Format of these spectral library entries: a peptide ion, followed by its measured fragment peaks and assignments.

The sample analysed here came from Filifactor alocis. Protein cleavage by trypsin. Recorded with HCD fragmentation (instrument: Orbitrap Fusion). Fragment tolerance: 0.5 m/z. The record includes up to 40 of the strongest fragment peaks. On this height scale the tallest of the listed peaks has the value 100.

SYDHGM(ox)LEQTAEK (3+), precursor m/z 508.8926
Mz 147.07 Int 42 y1;
Mz 186.98 Int 100;
Mz 207.06 Int 19;
Mz 215.14 Int 22;
Mz 218.11 Int 17;
Mz 223.14 Int 99 a2;
Mz 235.16 Int 33;
Mz 253.15 Int 19;
Mz 265.00 Int 20;
Mz 308.03 Int 27;
Mz 309.94 Int 18;
Mz 345.00 Int 17;
Mz 346.95 Int 22;
Mz 359.11 Int 18;
Mz 364.99 Int 21;
Mz 386.81 Int 17;
Mz 396.58 Int 24;
Mz 444.47 Int 27;
Mz 448.32 Int 21 y4;
Mz 457.03 Int 23;
Mz 490.66 Int 24;
Mz 537.57 Int 17;
Mz 558.26 Int 24 y5-H2O;
Mz 559.26 Int 18;
Mz 606.28 Int 28;
Mz 620.25 Int 27;
Mz 637.74 Int 19 y11^2+;
Mz 684.19 Int 25;
Mz 687.42 Int 22;
Mz 688.33 Int 19;
Mz 689.26 Int 19;
Mz 707.20 Int 28 b6;
Mz 718.46 Int 25;
Mz 719.16 Int 21 y12^2+;
Mz 723.28 Int 29;
Mz 737.38 Int 24;
Mz 783.34 Int 21;
Mz 801.19 Int 33;
Mz 802.47 Int 21;
Mz 820.19 Int 17 b7
Assignment confidence: firm, 99%